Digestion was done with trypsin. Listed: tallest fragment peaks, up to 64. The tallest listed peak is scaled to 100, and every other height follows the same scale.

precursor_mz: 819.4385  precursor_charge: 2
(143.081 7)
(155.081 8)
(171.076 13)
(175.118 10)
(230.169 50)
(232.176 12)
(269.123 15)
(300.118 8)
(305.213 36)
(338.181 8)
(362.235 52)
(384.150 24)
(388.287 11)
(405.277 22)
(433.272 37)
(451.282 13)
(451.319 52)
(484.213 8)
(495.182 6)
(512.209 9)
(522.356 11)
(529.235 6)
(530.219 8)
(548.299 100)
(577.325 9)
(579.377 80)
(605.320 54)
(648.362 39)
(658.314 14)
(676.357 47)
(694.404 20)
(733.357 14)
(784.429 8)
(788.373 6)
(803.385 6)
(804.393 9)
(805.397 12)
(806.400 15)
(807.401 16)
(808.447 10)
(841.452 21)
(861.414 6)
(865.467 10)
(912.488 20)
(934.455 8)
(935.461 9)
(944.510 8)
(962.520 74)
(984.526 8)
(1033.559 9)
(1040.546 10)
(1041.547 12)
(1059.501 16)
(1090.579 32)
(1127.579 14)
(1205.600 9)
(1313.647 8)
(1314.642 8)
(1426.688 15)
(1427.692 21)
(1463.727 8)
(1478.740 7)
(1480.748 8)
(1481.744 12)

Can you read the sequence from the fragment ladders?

Since the precursor at m/z 819.4385 has charge 2+, its neutral mass is 1636.862 Da.

We read the y series from the C-terminus, starting from water plus a proton (19.018):
y1 451.319: +432.301 = K(+304.21)
y2 522.356: +71.037 = A
y3 579.377: +57.021 = G
y4 694.404: +115.027 = D
y5 808.447: +114.043 = N
y6 865.467: +57.020 = G
y7 962.520: +97.053 = P
y8 1033.559: +71.039 = A
y9 1090.579: +57.020 = G
y10 1205.600: +115.021 = maybe D
Gap from the last y ion to MH+: 432.27 = possibly Q, or A + G, after taking off the terminal +304.21 (order not shown)

Series: b; read from: N-terminus; start: a proton (1.007):
b1 362.235: +361.228 = G with the terminal +304.21
b2 433.272: +71.037 = A
b3 548.299: +115.027 = maybe D
b4 605.320: +57.021 = G
b5 676.357: +71.037 = A
b(n) 1059.501: +383.144 = residues left unassigned
The whole peptide (MH+ - H2O) lies 560.36 above the last b ion, matching possibly K(+304.21) + Q (order not shown)

Partial sequence: (tmtpro)-GA{115.027}GAPGNDGAK(tmtpro).

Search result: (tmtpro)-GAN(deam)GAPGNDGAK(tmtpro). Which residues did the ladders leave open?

115.027: N(deam), 115.027 by calculation
Calculated mass 1636.867 Da; observed 1636.862 Da.

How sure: firm
Annotation: {"y1 +K(tmtpro)": 451.319, "y2 +A": 522.356, "y3 +G": 579.377, "y4 +D": 694.404, "y5 +N": 808.447, "y6 +G": 865.467, "y7 +P": 962.520, "y8 +A": 1033.559, "y9 +G": 1090.579, "y10 +N(deam)": 1205.600, "b1 +(tmtpro)-G": 362.235, "b2 +A": 433.272, "b3 +N(deam)": 548.299, "b4 +G": 605.320, "b5 +A": 676.357, "b9": 1059.501, "y7-H2O": 944.510, "a2": 405.277, "a4": 577.325, "a5": 648.362, "internal-PG": 155.081, "internal-PGN": 269.123, "internal-PGND": 384.150, "internal-PGNDGA": 512.209, "intact tag": 305.213}